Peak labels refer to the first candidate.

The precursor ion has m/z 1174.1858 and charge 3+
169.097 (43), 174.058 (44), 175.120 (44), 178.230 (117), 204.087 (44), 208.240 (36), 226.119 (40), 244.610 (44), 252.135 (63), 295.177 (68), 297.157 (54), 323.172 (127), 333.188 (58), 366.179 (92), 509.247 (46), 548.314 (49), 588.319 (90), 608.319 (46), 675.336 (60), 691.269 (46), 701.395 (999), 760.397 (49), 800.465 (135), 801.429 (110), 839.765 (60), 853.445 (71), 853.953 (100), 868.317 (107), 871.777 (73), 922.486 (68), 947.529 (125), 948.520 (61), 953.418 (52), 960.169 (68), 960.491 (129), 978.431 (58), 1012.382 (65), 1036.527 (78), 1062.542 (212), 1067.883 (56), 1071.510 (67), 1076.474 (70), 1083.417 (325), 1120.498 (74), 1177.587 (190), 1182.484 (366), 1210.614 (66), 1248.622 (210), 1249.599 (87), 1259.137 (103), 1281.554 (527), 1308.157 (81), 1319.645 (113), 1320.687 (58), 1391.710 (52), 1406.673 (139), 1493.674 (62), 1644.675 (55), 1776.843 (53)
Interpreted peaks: 169.10: int(PA), 174.06: b1, 175.12: y1, 297.16: int(PAQ), 333.19: y3, 701.40: y7, 800.47: y8, 868.32: b8, 947.53: y9, 1012.38: b10, 1071.51: y22-H3PO4^2, 1083.42: b11, 1120.50: y22^2, 1177.59: y11, 1182.48: b12, 1248.62: y12, 1281.55: b13, 1319.65: y13, 1776.84: y18
Top hit: (ac)-MNADAEGHSGAVVPAQS(ph)PEGSSAADDFVPSALGTR
Chance of being right: 95%
Mods: acetylation on the N-terminus and phosphorylation on S17 | Molecular formula: C143H223N42O58PS | Error: +3.0 ppm | Backbone bonds with an ion: 15 of 34 | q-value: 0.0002 | Protein match: EEF1A lysine methyltransferase 2 (Eef1akmt2, Q9D853) | Observed mass: 3519.536 Da | Order taken from the database: N2-H8, S9-G10, P14-S17, P18-S22, P29-L32, G33-T34

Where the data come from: Organism(s): Mus musculus. Peptides were generated by digestion with trypsin. Instrument: Orbitrap Fusion Lumos; fragmentation: HCD.